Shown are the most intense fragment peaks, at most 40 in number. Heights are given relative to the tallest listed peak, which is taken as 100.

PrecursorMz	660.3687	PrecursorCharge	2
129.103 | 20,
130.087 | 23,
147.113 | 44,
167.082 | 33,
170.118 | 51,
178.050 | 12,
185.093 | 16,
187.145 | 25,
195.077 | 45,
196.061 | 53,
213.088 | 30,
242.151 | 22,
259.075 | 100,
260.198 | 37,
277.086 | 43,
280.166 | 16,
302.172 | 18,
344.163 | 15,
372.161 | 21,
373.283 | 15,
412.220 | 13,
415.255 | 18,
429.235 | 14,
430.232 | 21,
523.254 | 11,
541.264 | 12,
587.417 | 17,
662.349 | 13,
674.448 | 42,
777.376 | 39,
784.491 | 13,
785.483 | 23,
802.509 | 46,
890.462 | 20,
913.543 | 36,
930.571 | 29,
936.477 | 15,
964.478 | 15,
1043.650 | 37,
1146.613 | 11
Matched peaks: 147.11 y1, 260.20 y2, 373.28 y3, 587.42 y4, 674.45 y5, 802.51 y6, 930.57 y7, 1043.65 y8, 277.09 b2, 129.10 y1-H2O, 130.09 y1-NH3, 784.49 y6-H2O, 785.48 y6-NH3, 913.54 y7-NH3, 213.09 b2-CH4SO, 259.08 b2-H2O, 372.16 b3-H2O, 242.15 int LQ, 302.17 int SK[+86.0368], 412.22 int QSK[+86.0368]-H2O, 415.26 int SK[+86.0368]I, 430.23 int QSK[+86.0368]
Candidate: EM[+15.9949]LQQSK[+86.0368]ILK
Confidence: 0.90
Modifications: oxidation on M2 and hydroxyisobutyrylation on K7
Error: +4.7 ppm
Matched intensity: 62%
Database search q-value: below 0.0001
Measured neutral mass: 1318.723 Da
Order not fixed by the main ion series: E1-M2

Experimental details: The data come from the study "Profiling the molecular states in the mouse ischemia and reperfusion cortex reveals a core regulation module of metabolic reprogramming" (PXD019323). The origin of the sample is Mus musculus. Protease for the digest: trypsin. Run on Q Exactive Plus, fragmented with HCD.